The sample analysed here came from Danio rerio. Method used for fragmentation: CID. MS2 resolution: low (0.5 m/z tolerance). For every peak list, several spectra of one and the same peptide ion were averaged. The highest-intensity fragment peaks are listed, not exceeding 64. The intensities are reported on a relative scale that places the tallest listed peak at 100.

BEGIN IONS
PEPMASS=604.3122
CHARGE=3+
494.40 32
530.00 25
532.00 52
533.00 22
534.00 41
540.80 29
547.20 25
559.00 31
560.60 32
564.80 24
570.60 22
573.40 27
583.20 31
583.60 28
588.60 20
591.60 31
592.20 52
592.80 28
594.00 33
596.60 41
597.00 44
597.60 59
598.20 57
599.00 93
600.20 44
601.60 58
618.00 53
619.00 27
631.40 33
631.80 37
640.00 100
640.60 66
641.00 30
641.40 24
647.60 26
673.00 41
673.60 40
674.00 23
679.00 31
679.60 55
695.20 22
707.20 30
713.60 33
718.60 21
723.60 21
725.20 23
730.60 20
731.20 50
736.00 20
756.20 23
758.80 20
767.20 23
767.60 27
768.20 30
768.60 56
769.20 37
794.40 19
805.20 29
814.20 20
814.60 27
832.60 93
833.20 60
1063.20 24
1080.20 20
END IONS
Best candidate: ALEAFYQEQITQLEK
Posterior probability: 99%
Mods: none
Elemental formula: C82H127N19O27
Matched intensity: 32%
Backbone bonds with an ion: 9 of 14
From protein: MICOS complex subunit mic25a (chchd6a, Q63ZW2)
Position in protein: 148-162
Taxon: Danio rerio
Residues the ladder does not order: A1-L2, E3-A4, Q7-Q9, Q12-L13
Labelled peaks:
640.00	y10^2+
832.60	b14^2+
598.20	precursor-H2O^3+
768.60	b13^2+
618.00	y5
532.00	b5
731.20	y6
597.00	b10^2+
713.60	y11^2+
559.00	y9^2+
540.80	b9^2+
619.00	y5 isotope
647.60	b11^2+
695.20	b6
533.00	b5 isotope
1080.20	b9
814.20	y13^2+